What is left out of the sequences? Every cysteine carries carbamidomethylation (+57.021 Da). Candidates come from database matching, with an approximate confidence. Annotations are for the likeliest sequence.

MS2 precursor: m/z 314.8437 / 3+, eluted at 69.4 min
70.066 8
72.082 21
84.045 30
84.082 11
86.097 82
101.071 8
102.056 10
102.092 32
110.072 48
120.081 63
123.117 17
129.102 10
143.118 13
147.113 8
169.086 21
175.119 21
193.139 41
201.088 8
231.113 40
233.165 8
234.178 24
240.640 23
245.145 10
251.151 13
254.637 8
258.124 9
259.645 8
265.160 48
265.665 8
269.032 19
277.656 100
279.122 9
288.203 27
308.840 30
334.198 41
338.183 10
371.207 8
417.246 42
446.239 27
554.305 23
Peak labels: 175.119 is y1+; 288.203 is y2+; 417.246 is y3+; 554.305 is y4+; 277.656 is y4++; 334.198 is y5++; 258.124 is b2-H2O+; 371.207 is b3-H2O+; 254.637 is b4-H2O++; 101.071 is a1+; 308.840 is parent-H2O+++; 251.151 is int. LH; 84.045 is immonium E-H2O; 86.097 is immonium L/I; 102.056 is immonium E; 110.072 is immonium H; 120.081 is immonium F
Plausible peptides:
1) QFLHELR - confident, 99%
Monoisotopic mass: 941.5083 Da
Precursor mass error: +1.0 ppm
Bond coverage: 5 of 6
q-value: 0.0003
Protein's organism: Saccharomyces cerevisiae

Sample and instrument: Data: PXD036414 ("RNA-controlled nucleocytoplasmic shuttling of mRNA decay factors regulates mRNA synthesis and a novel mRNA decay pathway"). Material from Saccharomyces cerevisiae was analysed. Protein digestion was performed with trypsin. Fragment spectra were generated by HCD and measured on Q Exactive.